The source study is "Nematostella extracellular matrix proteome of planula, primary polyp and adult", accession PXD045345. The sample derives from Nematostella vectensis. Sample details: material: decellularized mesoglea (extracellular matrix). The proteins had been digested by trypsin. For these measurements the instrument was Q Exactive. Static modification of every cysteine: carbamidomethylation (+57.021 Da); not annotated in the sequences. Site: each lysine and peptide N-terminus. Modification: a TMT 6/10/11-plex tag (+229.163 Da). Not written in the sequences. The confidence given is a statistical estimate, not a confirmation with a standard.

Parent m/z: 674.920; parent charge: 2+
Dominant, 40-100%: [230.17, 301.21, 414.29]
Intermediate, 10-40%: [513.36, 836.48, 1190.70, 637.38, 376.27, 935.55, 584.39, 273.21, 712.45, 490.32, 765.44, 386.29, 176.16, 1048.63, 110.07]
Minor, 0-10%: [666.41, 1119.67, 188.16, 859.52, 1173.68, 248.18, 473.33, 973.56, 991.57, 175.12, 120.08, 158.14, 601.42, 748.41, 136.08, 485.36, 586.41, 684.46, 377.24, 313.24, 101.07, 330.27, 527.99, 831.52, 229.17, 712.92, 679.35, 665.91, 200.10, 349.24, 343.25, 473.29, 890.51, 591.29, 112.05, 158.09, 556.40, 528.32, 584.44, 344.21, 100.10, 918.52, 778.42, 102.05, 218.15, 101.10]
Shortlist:
1. AIVAQFNK	firm, 99%
Elemental formula: C57[13C]8H107N13[15N]2O15
Share of listed intensity explained: 75%
Cleavages seen: 7 of 7
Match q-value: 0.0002
Precursor neutral mass: 1347.825 Da
Peak labels:
- y1, 376.27
- y2, 490.32
- y3, 637.38
- y4, 765.44
- y5, 836.48
- y6, 935.55
- y7, 1048.63
- b1, 301.21
- b2, 414.29
- b3, 513.36
- b4, 584.39
- b5, 712.45
- b6, 859.52
- b7, 973.56
- y2-NH3, 473.29
- y4-NH3, 748.41
- y6-NH3, 918.52
- a1, 273.21
- a2, 386.29
- a3, 485.36
- a4, 556.40
- a5, 684.46
- a6, 831.52
- prec-H2O²⁺, 665.91
- prec-NH3²⁺, 666.41
- int AQ, 200.10
- Q immonium, 101.07
- F immonium, 120.08
- cleaved tag, 230.17